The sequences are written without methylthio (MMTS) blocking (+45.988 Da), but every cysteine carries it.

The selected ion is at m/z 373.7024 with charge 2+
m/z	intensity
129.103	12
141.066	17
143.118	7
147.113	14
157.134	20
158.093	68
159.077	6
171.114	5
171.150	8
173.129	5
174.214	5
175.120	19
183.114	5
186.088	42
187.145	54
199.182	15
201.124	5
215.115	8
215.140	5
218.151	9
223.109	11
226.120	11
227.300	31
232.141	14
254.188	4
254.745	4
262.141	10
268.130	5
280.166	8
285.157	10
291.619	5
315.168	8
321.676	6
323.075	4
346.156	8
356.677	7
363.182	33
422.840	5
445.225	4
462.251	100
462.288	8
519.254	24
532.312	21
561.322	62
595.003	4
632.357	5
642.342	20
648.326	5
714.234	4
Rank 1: NAVVMGR, 99%
Chemical formula: C30H55N11O9S; Calculated mass: 745.3905 Da; Mass error: -0.3 ppm; Matched intensity: 51%; Bond coverage: 6 of 6; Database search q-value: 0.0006
Annotated peaks:
129.103	12	?
141.066	17	?
143.118	7	internal AV-CO
147.113	14	?
157.134	20	?
158.093	68	a2
159.077	6	?
171.114	5	internal AV
171.150	8	?
173.129	5	?
174.214	5	?
175.120	19	y1
183.114	5	?
186.088	42	b2
187.145	54	?
199.182	15	?
201.124	5	?
215.115	8	y2-NH3
215.140	5	?
218.151	9	?
223.109	11	?
226.120	11	?
227.300	31	?
232.141	14	y2
254.188	4	?
254.745	4	?
262.141	10	?
268.130	5	b3-NH3
280.166	8	?
285.157	10	b3
291.619	5	?
315.168	8	?
321.676	6	?
323.075	4	?
346.156	8	y3-NH3
356.677	7	?
363.182	33	y3
422.840	5	?
445.225	4	y4-NH3
462.251	100	y4
462.288	8	?
519.254	24	?
532.312	21	?
561.322	62	y5
595.003	4	?
632.357	5	y6
642.342	20	?
648.326	5	?
714.234	4	?

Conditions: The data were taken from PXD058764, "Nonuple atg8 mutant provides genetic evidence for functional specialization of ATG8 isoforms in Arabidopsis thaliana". The origin of the sample is Arabidopsis thaliana. Conditions of this sample: strain: Col-0; material: seedlings, 7-day-old; extract: streptavidin pull-down of biotinylated proteins, on-bead trypsin digest. Proteolysis was carried out with trypsin. The mass spectrometer used was Orbitrap Exploris 480, with HCD as the fragmentation method.